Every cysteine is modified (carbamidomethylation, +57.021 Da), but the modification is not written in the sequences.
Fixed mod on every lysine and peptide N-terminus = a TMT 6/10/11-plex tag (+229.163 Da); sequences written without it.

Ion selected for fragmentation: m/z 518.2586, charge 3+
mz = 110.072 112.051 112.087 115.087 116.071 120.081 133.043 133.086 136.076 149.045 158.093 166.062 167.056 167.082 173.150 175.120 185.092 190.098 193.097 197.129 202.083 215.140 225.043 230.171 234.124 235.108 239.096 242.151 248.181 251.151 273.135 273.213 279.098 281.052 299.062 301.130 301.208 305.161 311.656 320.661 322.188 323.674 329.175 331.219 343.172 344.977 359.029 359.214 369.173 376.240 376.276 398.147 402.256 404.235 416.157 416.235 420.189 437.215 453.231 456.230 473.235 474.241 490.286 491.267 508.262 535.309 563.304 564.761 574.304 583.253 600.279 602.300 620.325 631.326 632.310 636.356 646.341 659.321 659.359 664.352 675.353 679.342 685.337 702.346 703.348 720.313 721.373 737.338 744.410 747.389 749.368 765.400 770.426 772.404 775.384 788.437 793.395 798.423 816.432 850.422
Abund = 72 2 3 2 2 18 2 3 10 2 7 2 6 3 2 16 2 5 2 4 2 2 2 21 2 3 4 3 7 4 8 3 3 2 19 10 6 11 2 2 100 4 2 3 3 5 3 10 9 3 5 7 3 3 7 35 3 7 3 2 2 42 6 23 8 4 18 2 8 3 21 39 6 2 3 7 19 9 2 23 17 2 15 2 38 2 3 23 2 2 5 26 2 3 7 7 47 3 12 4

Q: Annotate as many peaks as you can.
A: 322.19 = y2 | 110.07 = immonium H | 474.24 = b2 | 602.30 = b3 | 703.35 = b4 | 737.34 = y5 | 600.28 = y4 | 230.17 = tag ion | 120.08 = immonium F | 675.35 = a4 | 175.12 = y1 | 685.34 = b4-18 | 816.43 = b5 | 305.16 = y2-17 | 136.08 = immonium Y | 301.13 = int. HY | 359.21 = b1 | 369.17 = y5^2 | 273.14 = int. HY-28 | 574.30 = a3 | 437.22 = y3 | 788.44 = a5 | 158.09 = y1-17 | 416.16 = int. HYD | 197.13 = int. TL-18 | 251.15 = int. LH | 850.42 = y6 | 331.22 = a1 | 798.42 = b5-18 | 279.10 = int. YD | 420.19 = y3-17 | 112.09 = immonium R-17 | 583.25 = y4-17 | 720.31 = y5-17 | 215.14 = int. TL | 456.23 = b2-18

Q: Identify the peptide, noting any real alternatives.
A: {"EN[Deamidated]QTLHYDFR": "99%"}

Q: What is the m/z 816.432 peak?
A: Identity of m/z 816.432: b5 - the first 5 residues (ENQTL), charge 1+.

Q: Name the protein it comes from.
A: Endosome/lysosome-associated apoptosis and autophagy regulator family member 2 (Elapor2, Q3UZV7), residues 680 to 689.

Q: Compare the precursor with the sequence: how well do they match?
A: Expected m/z 518.2580; deviation +1.2 ppm.

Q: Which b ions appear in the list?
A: b1, b2, b3, b4 and b5.